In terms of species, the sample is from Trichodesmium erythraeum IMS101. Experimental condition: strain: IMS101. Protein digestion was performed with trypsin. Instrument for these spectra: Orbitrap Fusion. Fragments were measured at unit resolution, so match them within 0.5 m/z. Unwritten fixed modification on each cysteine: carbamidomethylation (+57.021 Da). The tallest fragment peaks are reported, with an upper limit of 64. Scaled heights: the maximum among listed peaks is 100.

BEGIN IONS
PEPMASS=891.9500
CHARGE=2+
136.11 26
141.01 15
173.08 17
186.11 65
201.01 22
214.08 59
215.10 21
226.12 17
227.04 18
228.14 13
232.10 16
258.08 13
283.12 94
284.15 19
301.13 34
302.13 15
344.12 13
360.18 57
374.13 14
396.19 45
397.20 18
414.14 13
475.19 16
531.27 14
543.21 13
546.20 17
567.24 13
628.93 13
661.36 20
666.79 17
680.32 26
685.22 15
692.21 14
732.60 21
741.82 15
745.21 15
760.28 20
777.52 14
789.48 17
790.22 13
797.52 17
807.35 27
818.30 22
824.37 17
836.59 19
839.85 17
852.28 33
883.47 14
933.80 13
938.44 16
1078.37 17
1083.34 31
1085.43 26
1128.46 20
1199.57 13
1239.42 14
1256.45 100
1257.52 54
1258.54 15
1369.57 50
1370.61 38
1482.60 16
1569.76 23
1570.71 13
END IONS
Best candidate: NVSILGNFNYWDGRK [99%]
Modified residues: none
Monoisotopic mass: 1781.8849 Da
Explained intensity: 59%
Bond coverage: 11 of 14
Taxon: Trichodesmium erythraeum
Precursor neutral mass: 1781.885 Da
Fragment matches:
- 136.11: immonium Y
- 186.11: a2
- 214.08: b2
- 283.12: b3-H2O
- 301.13: b3
- 360.18: y3
- 396.19: b4-H2O
- 414.14: b4
- 475.19: y4
- 543.21: y8++
- 567.24: b6-NH3
- 628.93: y10++
- 661.36: y5
- 680.32: b7-H2O
- 685.22: y11++
- 741.82: y12++
- 807.35: y6-NH3
- 824.37: y6
- 938.44: y7
- 1085.43: y8
- 1199.57: y9
- 1256.45: y10
- 1257.52: y10 isotope
- 1369.57: y11
- 1370.61: y11 isotope
- 1482.60: y12
- 1569.76: y13
- 1570.71: y13 isotope